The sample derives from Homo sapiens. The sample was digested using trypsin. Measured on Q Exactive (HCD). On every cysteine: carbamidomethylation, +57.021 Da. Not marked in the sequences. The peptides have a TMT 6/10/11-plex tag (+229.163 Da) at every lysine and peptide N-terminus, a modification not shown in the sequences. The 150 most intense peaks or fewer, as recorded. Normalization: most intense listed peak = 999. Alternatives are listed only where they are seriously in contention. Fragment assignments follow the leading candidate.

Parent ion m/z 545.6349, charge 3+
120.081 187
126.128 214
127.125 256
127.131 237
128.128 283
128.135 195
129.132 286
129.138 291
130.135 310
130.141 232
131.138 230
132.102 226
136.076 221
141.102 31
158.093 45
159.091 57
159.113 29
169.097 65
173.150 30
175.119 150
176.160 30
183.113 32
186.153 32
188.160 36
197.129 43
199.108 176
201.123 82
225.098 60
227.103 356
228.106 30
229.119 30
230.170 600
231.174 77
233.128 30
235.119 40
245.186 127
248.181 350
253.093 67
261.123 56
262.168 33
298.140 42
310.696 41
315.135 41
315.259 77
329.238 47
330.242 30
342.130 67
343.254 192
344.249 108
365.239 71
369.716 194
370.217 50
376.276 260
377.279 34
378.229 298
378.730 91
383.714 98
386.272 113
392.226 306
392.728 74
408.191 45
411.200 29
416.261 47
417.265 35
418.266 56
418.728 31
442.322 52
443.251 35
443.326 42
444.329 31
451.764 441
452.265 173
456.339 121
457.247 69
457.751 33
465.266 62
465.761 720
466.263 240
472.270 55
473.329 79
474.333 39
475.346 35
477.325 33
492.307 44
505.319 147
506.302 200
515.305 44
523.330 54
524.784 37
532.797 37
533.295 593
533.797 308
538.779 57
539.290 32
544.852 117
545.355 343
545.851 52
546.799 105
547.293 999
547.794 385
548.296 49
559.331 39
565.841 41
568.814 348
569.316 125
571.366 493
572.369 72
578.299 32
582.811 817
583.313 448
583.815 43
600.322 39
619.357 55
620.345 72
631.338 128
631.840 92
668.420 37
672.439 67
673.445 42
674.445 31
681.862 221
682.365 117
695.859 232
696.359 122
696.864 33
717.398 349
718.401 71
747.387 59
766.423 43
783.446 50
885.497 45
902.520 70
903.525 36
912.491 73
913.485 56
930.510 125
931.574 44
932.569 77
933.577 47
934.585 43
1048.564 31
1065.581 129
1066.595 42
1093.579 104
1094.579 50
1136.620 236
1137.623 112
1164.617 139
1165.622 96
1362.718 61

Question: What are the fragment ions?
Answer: 132.102 -> y1+ +L | 245.186 -> y2+ +L | 386.272 -> b1+ +R | 523.330 -> b2+ +H | 262.168 -> b2++ | 310.696 -> b3++ +P | 783.446 -> b4+ +Y | 392.226 -> b4++ | 930.510 -> b5+ +F | 465.761 -> b5++ | 1093.579 -> b6+ +Y | 547.293 -> b6++ | 1164.617 -> b7+ +A | 582.811 -> b7++ | 631.338 -> b8++ +P | 695.859 -> b9++ +E | 505.319 -> b2-H2O+ | 506.302 -> b2-NH3+ | 766.423 -> b4-NH3+ | 383.714 -> b4-NH3++ | 457.247 -> b5-NH3++ | 538.779 -> b6-NH3++ | 902.520 -> a5+ | 1065.581 -> a6+ | 1136.620 -> a7+ | 298.140 -> internal APE | 408.191 -> internal PYF | 120.081 -> F immonium | 136.076 -> Y immonium | 230.170 -> cleaved tag | 126.128 -> tag reporter | 127.125 -> tag reporter | 127.131 -> tag reporter | 128.128 -> tag reporter | 128.135 -> tag reporter | 129.132 -> tag reporter | 129.138 -> tag reporter | 130.135 -> tag reporter | 130.141 -> tag reporter | 131.138 -> tag reporter | 231.174 -> cleaved tag 13C | 392.728 -> b4++ 13C | 457.751 -> b5-NH3++ 13C | 466.263 -> b5++ 13C | 547.794 -> b6++ 13C | 548.296 -> b6++ 13C2 | 583.313 -> b7++ 13C | 583.815 -> b7++ 13C2 | 631.840 -> b8++ 13C | 696.359 -> b9++ 13C | 696.864 -> b9++ 13C2 | 903.525 -> a5+ 13C | 1094.579 -> b6+ 13C | 1137.623 -> a7+ 13C | 1165.622 -> b7+ 13C

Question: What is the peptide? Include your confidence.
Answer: RHPYFYAPELL - very high

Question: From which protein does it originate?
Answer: Albumin (ALB, P02768), residues 169 to 179 (not unique: other genes encoding it, 1).

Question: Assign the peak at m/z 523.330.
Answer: Ion: b2+. m/z: 523.330. Corresponds to the first 2 residues (RH), charge 1+.